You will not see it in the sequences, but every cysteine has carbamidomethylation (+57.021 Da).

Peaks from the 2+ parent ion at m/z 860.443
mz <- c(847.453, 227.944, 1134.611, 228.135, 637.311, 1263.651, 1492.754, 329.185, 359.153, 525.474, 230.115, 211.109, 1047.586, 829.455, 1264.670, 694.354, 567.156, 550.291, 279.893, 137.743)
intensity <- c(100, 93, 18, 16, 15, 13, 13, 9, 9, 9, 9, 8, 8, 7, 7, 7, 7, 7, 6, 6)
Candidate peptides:
1) VQTQESSIPLSSTQSK, confident, 99%
Mods: none
Calculated monoisotopic mass: 1718.8687 Da
Explained intensity: 61%
Neutral mass: 1718.871 Da
Ion assignments: 211.109: b2-NH3; 228.135: b2; 230.115: internal-QT; 329.185: b3; 550.291: y5; 637.311: y6; 829.455: y8-H2O; 847.453: y8; 1047.586: y10; 1134.611: y11; 1263.651: y12; 1492.754: y14

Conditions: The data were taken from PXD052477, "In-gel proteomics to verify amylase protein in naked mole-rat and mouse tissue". The study covers Mus musculus and Heterocephalus glaber. Experimental condition: extract: in-gel tryptic digest. Proteolysis was carried out with trypsin. Instrument: Orbitrap Exploris 480 (fragmentation by HCD).